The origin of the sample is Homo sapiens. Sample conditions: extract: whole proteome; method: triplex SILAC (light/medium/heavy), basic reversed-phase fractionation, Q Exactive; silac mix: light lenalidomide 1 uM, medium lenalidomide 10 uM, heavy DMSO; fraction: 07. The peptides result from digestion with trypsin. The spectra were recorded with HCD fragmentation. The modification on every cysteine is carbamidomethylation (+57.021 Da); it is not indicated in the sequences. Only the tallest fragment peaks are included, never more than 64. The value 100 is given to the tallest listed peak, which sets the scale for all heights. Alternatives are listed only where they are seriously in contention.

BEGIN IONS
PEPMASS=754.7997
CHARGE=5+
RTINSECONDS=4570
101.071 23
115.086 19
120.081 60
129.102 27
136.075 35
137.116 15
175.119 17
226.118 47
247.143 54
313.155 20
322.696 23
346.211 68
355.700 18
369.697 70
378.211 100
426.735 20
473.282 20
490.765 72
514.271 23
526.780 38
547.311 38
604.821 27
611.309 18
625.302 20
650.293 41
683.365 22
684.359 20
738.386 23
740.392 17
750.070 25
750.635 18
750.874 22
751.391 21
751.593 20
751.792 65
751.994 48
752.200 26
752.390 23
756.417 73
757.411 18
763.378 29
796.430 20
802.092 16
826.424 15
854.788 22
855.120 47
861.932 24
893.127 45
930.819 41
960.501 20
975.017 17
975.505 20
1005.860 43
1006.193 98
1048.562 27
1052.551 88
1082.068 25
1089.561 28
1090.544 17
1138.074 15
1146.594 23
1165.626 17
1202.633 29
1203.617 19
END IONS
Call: KGRGDIQPQLDSALQDVNDKYLLLEETEKQAVR
Chance of being right: 0.99
Modifications: none
Formula: C162H269N47O56
Monoisotopic mass: 3768.9646 Da
Share of listed intensity explained: 58%
Protein match: Protein MTSS 1 (MTSS1, O43312)
Organism: Homo sapiens
Precursor neutral mass: 3768.962 Da
Order not fixed by the main ion series: K1-D5, S12-A13, N18-K20, Y21-L23, E26-K29, Q30-V32
Peak annotations: imm. Q 101.071, imm. Y 136.075, y1 175.119, int. QP 226.118, b7-NH3^2+ 369.697, b7^2+ 378.211, b8^2+ 426.735, y4 473.282, b9^2+ 490.765, b5 514.271, b10^2+ 547.311, b11^2+ 604.821, y17^3+ 683.365, b7-NH3 738.386, b14^2+ 740.392, precursor-NH3^5+ 751.391, precursor-NH3^5+ isotope 751.593, precursor-NH3^5+ 2nd isotope 751.792, precursor-NH3^5+ 3rd isotope 751.994, y13^2+ 796.430, y20^3+ 802.092, y22^3+ 854.788, y22^3+ isotope 855.120, b16^2+ 861.932, y23^3+ 893.127, y24^3+ 930.819, y8 960.501, y16^2+ 975.017, y26^3+ 1005.860, y26^3+ isotope 1006.193, y27^3+ 1048.562, y18^2+ 1082.068, y9 1089.561, y10 1202.633